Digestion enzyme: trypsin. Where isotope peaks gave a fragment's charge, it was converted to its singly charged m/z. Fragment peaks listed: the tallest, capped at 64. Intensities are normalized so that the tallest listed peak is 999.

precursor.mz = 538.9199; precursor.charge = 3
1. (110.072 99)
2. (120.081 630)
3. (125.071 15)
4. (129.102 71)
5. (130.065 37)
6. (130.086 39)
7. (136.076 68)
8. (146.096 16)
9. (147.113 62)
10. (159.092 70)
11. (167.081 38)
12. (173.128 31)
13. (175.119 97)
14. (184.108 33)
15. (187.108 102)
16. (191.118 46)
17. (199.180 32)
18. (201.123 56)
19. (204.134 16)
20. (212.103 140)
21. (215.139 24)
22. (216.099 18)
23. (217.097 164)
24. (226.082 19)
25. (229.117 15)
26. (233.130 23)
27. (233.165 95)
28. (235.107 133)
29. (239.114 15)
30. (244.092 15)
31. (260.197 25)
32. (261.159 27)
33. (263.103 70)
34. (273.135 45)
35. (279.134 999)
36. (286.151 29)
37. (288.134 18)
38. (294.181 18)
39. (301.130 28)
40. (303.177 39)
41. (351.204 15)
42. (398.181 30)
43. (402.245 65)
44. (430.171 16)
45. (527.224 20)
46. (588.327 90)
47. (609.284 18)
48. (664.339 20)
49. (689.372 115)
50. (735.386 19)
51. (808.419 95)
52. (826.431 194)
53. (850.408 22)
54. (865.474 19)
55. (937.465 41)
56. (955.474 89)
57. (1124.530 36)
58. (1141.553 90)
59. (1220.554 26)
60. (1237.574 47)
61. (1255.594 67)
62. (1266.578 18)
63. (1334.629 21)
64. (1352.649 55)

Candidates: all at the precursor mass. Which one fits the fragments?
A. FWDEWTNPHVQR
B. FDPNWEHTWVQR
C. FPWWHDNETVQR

FDPNWEHTWVQR, option B.

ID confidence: very high
Ion assignments:
110.07: H immonium
120.08: F immonium
159.09: W immonium
175.12: y1
184.11: int. PN-CO
212.10: int. PN
235.11: a2
239.11: int. HT
263.10: b2
273.14: int. NW-CO
286.15: y2-NH3
288.13: int. TW
301.13: int. NW
303.18: y2
398.18: int. PNW
402.25: y3
430.17: int. NWE
527.22: int. PNWE
588.33: y4
689.37: y5
808.42: y6-H2O
826.43: y6
937.47: y7-H2O
955.47: y7
1124.53: y8-NH3
1141.55: y8
1237.57: y9-H2O
1255.59: y9
1334.63: y10-H2O
1352.65: y10